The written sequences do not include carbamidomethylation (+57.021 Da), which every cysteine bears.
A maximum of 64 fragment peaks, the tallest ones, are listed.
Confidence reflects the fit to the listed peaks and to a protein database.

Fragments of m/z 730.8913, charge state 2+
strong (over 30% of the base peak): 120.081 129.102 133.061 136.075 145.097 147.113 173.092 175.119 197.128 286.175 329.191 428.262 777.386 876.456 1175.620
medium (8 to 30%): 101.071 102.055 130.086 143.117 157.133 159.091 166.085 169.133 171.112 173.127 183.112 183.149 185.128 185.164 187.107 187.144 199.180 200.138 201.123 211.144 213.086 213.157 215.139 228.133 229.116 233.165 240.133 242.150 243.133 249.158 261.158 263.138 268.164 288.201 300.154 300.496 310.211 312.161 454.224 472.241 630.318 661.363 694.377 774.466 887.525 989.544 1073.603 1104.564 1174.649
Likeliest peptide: TALADLVFSDVPGR (almost certain)
PTMs: none; Formula: C65H105N17O21; Theoretical neutral mass: 1459.7671 Da; Error: +0.7 ppm; Explained intensity: 53%; Backbone bonds with an ion: 10 of 13; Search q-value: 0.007; Stretches of unproven order: T1-A2, S9-D10, P12-G13
Ion assignments: y1+ (175.12), y3+ (329.19), y4+ (428.26), y6+ (630.32), y7+ (777.39), y8+ (876.46), y9+ (989.54), y10+ (1104.56), b2+ (173.09), b3+ (286.18), b5+ (472.24), y3-NH3+ (312.16), b3-H2O+ (268.16), b5-H2O+ (454.22), a2+ (145.10), internal-AL-CO (157.13), internal-VP-CO (169.13), internal-AL (185.13), internal-LV-CO (185.16), internal-VP (197.13), internal-DL-CO (201.12), internal-LV (213.16), internal-DL (229.12), internal-LAD (300.15), immonium F (120.08)

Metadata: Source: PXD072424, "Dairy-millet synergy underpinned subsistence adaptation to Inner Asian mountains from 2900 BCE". The sample: organism: Homo sapiens; material: dental calculus; extract: EDTA demineralization, FASP tryptic digest. Cleavage enzyme: trypsin. Instrument used: Q Exactive HF.